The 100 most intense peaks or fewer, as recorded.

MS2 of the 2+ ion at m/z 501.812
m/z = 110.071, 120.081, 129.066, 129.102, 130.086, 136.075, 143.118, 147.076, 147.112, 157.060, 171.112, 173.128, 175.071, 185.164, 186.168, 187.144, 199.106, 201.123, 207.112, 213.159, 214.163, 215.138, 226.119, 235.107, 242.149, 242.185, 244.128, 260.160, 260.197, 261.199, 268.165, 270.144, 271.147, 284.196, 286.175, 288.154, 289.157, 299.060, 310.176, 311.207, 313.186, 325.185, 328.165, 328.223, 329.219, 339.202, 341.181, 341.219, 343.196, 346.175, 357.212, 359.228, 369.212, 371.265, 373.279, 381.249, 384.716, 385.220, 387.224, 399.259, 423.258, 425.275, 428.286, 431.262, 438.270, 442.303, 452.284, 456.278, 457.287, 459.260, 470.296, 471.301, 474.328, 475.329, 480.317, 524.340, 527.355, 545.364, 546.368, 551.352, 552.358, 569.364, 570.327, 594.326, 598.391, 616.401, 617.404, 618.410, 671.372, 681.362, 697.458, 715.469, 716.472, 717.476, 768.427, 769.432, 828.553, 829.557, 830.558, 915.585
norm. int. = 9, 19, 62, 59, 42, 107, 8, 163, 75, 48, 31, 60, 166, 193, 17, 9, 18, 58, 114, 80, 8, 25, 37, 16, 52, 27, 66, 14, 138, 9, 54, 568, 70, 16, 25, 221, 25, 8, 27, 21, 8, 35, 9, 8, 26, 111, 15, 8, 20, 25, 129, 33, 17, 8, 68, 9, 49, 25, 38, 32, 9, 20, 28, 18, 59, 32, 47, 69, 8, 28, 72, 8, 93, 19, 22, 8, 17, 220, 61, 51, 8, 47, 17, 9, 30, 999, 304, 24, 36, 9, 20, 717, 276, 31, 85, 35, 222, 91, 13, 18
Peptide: SSLVAATLLK
Match confidence: 99%
Competing matches: none
Modified residues: none; Bond coverage: 9 of 9; Protein's organism: Homo sapiens
Peaks accounted for:
129.10  y1-H2O
130.09  y1-NH3
143.12  VA-CO internal
147.08  a2
147.11  y1
157.06  b2-H2O
171.11  VA internal
173.13  SL-CO internal
175.07  b2
185.16  LV-CO internal
186.17  LV-CO internal 13C
187.14  TL-CO internal
201.12  SL internal
213.16  LV internal
214.16  LV internal 13C
215.14  TL internal
226.12  AAT-H2O internal
242.15  VAA internal
242.19  y2-H2O
244.13  AAT internal
260.16  a3
260.20  y2
261.20  y2 13C
268.17  ATL-H2O internal
270.14  b3-H2O
271.15  b3-H2O 13C
284.20  LVA internal
286.18  ATL internal
288.15  b3
289.16  b3 13C
328.22  TLL internal
343.20  VAAT internal
357.21  AATL internal
359.23  a4
369.21  b4-H2O
373.28  y3
387.22  b4
399.26  ATLL internal
474.33  y4
475.33  y4 13C
527.36  y5-H2O
545.36  y5
546.37  y5 13C
598.39  y6-H2O
616.40  y6
617.40  y6 13C
618.41  y6 13C2
697.46  y7-H2O
715.47  y7
716.47  y7 13C
717.48  y7 13C2
828.55  y8
829.56  y8 13C
830.56  y8 13C2
915.59  y9

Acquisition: In terms of species, the sample is from Homo sapiens. Fragmentation: HCD.